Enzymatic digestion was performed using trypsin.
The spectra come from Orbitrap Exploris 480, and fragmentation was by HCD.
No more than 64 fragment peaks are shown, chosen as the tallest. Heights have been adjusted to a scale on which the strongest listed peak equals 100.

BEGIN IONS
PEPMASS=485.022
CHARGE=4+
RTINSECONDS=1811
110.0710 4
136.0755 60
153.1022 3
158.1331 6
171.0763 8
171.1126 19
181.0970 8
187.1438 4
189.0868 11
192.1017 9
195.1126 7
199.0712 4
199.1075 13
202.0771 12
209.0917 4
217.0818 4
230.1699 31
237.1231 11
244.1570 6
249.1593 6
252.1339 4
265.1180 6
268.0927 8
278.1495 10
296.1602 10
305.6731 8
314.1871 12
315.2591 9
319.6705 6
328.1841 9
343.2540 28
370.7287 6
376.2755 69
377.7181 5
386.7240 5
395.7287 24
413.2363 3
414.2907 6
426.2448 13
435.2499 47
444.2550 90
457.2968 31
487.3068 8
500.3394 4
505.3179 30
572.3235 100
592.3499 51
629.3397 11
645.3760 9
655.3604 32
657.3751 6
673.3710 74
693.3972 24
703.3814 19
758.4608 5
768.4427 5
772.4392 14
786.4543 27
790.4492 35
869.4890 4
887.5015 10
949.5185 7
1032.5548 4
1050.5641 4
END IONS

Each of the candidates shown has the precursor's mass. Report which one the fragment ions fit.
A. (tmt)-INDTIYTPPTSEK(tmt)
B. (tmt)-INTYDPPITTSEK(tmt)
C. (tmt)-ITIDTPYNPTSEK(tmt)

Choice A ((tmt)-INDTIYTPPTSEK(tmt)). Count the b and y ions that match: 15 for A, 6 for B and 7 for C.

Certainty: 99%
Annotation:
m/z 136.0755: imm Y
m/z 171.0763: int TS-H2O
m/z 171.1126: int TP-CO
m/z 181.0970: int TP-H2O
m/z 189.0868: int TS
m/z 195.1126: int PP
m/z 199.0712: int DT-H2O
m/z 199.1075: int TP
m/z 217.0818: int DT
m/z 230.1699: cleaved tag
m/z 237.1231: int YT-CO
m/z 244.1570: y2-H2O++
m/z 265.1180: int YT
m/z 278.1495: int TPP-H2O
m/z 296.1602: int TPP
m/z 315.2591: a1
m/z 343.2540: b1
m/z 376.2755: y1
m/z 386.7240: y5-H2O++
m/z 395.7287: y5++
m/z 435.2499: y6-H2O++
m/z 444.2550: y6++
m/z 457.2968: b2
m/z 487.3068: y2-H2O
m/z 505.3179: y2
m/z 572.3235: b3
m/z 592.3499: y3
m/z 645.3760: a4
m/z 655.3604: b4-H2O
m/z 673.3710: b4
m/z 693.3972: y4
m/z 758.4608: a5
m/z 768.4427: b5-H2O
m/z 772.4392: y5-H2O
m/z 786.4543: b5
m/z 790.4492: y5
m/z 869.4890: y6-H2O
m/z 887.5015: y6
m/z 949.5185: b6
m/z 1032.5548: b7-H2O
m/z 1050.5641: b7